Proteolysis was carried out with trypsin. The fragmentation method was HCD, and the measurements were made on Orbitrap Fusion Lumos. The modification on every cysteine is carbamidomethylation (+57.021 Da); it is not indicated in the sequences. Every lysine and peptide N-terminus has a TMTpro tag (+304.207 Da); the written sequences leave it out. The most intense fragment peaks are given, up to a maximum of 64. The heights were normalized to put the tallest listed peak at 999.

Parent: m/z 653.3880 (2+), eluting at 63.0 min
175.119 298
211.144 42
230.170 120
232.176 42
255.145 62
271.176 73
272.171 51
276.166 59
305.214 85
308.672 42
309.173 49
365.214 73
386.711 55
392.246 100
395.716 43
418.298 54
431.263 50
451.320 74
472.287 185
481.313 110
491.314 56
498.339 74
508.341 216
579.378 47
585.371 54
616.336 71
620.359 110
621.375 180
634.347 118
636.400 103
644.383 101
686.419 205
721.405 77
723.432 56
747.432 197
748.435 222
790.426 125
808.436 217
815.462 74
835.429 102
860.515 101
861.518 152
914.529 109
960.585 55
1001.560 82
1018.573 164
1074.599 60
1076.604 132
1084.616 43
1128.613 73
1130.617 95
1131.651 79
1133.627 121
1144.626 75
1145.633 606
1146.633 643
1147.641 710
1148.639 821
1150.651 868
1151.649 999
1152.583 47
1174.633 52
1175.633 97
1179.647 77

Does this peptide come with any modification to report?
None.

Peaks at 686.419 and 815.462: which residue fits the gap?
The spacing comes out at 129.043. That corresponds to glutamate (E), residue mass 129.043.

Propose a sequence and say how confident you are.
SVETSPLLR (very strong)

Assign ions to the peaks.
- 175.119: y1+
- 271.176: y2-NH3+
- 305.214: whole tag
- 392.246: b1+
- 481.313: y4-NH3+
- 491.314: b2+
- 498.339: y4+
- 585.371: y5+
- 620.359: b3+
- 644.383: p-H2O++
- 686.419: y6+
- 721.405: b4+
- 790.426: b5-H2O+
- 808.436: b5+
- 815.462: y7+
- 914.529: y8+
- 1018.573: b7+
- 1131.651: b8+

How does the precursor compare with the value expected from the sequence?
We calculate m/z 653.3885, so the error is -0.8 ppm.